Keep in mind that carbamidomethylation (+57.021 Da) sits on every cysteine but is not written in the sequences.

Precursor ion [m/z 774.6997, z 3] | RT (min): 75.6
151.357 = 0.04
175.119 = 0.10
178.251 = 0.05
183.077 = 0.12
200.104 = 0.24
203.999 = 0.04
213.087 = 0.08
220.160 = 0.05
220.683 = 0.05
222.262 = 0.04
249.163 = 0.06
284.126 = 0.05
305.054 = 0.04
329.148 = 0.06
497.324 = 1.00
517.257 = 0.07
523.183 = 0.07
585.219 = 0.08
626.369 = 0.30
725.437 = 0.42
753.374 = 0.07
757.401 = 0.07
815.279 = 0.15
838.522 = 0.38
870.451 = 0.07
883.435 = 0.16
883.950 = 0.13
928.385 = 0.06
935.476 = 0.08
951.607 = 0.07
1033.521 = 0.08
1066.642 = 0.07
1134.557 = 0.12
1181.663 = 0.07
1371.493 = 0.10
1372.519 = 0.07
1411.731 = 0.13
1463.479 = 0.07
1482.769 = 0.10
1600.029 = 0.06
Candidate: AQEGGNPDAADDDDIIVEPPKR
Confidence: 99%
PTMs: none
Share of listed intensity explained: 71%
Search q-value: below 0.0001
Protein match: cAMP-dependent protein kinase regulatory subunit (kin-2, P30625)
Peak assignments: 175.119 is y1 | 183.077 is b2-NH3 | 200.104 is b2 | 213.087 is internal PD | 249.163 is y4++ | 284.126 is internal PDA | 329.148 is b3 | 497.324 is y4 | 585.219 is internal PDAADD | 626.369 is y5 | 725.437 is y6 | 838.522 is y7 | 883.435 is y16++ | 951.607 is y8 | 1066.642 is y9 | 1181.663 is y10 | 1371.493 is b14 | 1411.731 is y12 | 1482.769 is y13

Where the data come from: Derived from Caenorhabditis elegans. Sample details: material: whole body; genotype: wild type; treatment: Escherichia coli OP50 (control); time: 12 h post L4 (young adult); medium: peptone-free medium plates. The protease used was trypsin. Instrument = Orbitrap Fusion Lumos; fragmentation = HCD.